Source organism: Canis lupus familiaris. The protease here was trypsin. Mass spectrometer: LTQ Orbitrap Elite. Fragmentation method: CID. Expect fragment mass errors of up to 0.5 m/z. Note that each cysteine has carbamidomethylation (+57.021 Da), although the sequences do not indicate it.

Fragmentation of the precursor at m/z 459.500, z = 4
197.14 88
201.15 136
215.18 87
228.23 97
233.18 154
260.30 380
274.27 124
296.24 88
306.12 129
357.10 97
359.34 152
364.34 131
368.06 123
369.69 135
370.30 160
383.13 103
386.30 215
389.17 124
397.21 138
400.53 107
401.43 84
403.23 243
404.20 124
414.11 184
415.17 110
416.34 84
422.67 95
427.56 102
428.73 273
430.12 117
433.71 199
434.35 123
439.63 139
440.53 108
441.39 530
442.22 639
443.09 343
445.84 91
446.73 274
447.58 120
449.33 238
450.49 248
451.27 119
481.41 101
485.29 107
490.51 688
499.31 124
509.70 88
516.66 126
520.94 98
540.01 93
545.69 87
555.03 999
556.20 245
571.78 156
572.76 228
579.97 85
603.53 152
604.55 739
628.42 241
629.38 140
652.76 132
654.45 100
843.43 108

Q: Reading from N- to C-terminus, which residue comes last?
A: Arginine, R.

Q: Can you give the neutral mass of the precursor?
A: 1833.971 Da, which is the difference m/z − 1.00728 multiplied by 4.

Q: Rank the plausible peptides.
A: TVNALEVELQAQHNLR, 0.99

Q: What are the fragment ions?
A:
y8^2 490.51
y9^2 555.03
y10^2 604.55
b2 201.15
b4 386.30
b5 499.31
b6 628.42
b8^2 428.73
b9^2 485.29

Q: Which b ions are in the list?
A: b2, b4, b5, b6, b8 and b9.

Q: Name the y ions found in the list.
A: y8, y9 and y10.

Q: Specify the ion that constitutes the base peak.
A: That's y9^2 at m/z 555.03, in other words the last 9 residues (ELQAQHNLR), charge 2+.

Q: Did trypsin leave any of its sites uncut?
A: The peptide contains none.